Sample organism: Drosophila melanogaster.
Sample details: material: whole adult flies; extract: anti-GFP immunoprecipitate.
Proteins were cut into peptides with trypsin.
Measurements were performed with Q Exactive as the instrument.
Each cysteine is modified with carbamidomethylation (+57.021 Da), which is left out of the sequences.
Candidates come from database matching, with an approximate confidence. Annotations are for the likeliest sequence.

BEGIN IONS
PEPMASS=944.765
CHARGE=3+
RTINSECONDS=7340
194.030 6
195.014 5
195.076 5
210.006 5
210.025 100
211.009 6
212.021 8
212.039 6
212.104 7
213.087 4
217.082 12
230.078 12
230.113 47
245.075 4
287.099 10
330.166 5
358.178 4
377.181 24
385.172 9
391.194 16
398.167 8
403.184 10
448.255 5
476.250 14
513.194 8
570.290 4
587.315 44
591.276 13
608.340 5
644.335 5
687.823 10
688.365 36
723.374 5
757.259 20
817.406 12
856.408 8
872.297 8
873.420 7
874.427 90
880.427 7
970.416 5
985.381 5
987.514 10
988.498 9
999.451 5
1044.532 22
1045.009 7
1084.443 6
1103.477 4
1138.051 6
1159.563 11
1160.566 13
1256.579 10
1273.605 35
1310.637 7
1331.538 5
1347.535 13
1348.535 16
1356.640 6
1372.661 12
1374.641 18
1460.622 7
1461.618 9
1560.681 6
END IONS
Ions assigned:
  391.194 y3
  587.315 y5
  688.365 y6
  817.406 y7
  874.427 y8
  987.514 y9
  1044.532 y10
  1159.563 y11
  1273.605 y12
  1372.661 y13
  230.113 b2
  377.181 b3
  476.250 b4
  591.276 b5
  873.420 b8
  1103.477 b10
  1347.535 b12
  1460.622 b13
  570.290 y5-NH3
  856.408 y8-H2O
  1256.579 y12-NH3
  212.104 b2-H2O
  213.087 b2-NH3
  970.416 b9-H2O
  448.255 a4
  217.082 SE internal
  230.078 ND internal
  245.075 DE internal
  287.099 NDG internal
  385.172 GETP internal
  398.167 DPNA internal
  513.194 PNADD internal
  1160.566 y11 iso1
  1348.535 b12 iso1
  1461.618 b13 iso1
ID: TQFVDPNADDEDLVNDGLGETPVSER
Match probability: 99%
Modifications: none
Calculated mass: 2831.2733 Da
Backbone bonds with an ion: 17 of 25
Observed mass: 2831.273 Da
Residues whose order the peaks leave open: T1-Q2, P6-A8, E11-D12, P22-V23, S24-R26